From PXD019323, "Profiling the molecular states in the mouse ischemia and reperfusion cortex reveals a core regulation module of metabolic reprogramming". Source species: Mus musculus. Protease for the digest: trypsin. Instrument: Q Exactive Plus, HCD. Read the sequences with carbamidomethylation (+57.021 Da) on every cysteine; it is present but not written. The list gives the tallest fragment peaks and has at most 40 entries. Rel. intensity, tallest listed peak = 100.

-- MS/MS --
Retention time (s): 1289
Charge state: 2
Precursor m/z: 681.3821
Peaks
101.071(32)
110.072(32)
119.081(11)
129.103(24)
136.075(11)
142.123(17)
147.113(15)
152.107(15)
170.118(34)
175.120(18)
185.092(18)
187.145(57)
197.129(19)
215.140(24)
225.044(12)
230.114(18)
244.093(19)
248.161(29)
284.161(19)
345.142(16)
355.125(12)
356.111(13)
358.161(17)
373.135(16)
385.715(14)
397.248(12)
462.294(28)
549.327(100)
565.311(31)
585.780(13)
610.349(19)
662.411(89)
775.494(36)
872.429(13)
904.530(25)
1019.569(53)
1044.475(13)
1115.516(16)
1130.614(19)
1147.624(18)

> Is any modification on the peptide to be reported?
Yes, specifically hydroxyisobutyrylation on K9.

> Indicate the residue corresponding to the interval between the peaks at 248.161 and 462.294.
The distance between the peaks is 214.133, which fits the residue mass of lysine (K) with hydroxyisobutyrylation, 214.132.

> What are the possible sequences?
1) LTQDEIISK[hydroxyisobutyryl]TK (confidence 90%)

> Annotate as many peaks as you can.
101.071 immonium Q, 129.103 y1-H2O, 147.113 y1, 187.145 a2, 197.129 b2-H2O, 215.140 b2, 230.114 int. TQ, 244.093 int. QD, 248.161 y2, 345.142 int. TQD, 355.125 int. QDE-H2O, 358.161 int. DEI, 373.135 int. QDE, 462.294 y3, 549.327 y4, 565.311 y9-H2O 2+, 662.411 y5, 775.494 y6, 904.530 y7, 1019.569 y8, 1147.624 y9

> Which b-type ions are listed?
b2.

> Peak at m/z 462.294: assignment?
The m/z 462.294 peak is y3, meaning the last 3 residues (KTK), charge 1+.